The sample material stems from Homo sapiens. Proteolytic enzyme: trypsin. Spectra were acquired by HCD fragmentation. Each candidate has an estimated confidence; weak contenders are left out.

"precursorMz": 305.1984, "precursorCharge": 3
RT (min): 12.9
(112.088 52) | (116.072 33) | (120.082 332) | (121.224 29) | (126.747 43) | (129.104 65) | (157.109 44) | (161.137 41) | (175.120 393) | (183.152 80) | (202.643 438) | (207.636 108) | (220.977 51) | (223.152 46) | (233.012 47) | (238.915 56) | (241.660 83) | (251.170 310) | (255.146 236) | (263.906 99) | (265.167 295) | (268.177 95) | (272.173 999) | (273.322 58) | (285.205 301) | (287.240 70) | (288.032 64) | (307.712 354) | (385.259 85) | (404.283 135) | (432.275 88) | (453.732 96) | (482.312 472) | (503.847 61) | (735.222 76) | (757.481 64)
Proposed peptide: RKFPLPR
Certainty: very strong
Molecular formula: C43H72N14O8
Theoretical neutral mass: 912.5658 Da
Precursor error: +8.3 ppm
Matched intensity: 64%
Backbone bonds with an ion: 6 of 6
Assigned peaks:
| m/z | ion |
|---|---|
| 175.120 | y1 |
| 272.173 | y2 |
| 385.259 | y3 |
| 482.312 | y4 |
| 241.660 | y4(2+) |
| 757.481 | y6 |
| 285.205 | b2 |
| 432.275 | b3 |
| 265.167 | b4(2+) |
| 157.109 | y1-H2O |
| 255.146 | y2-NH3 |
| 268.177 | b2-NH3 |
| 207.636 | b3-H2O(2+) |
| 404.283 | a3 |
| 112.088 | immonium R-NH3 |
| 120.082 | immonium F |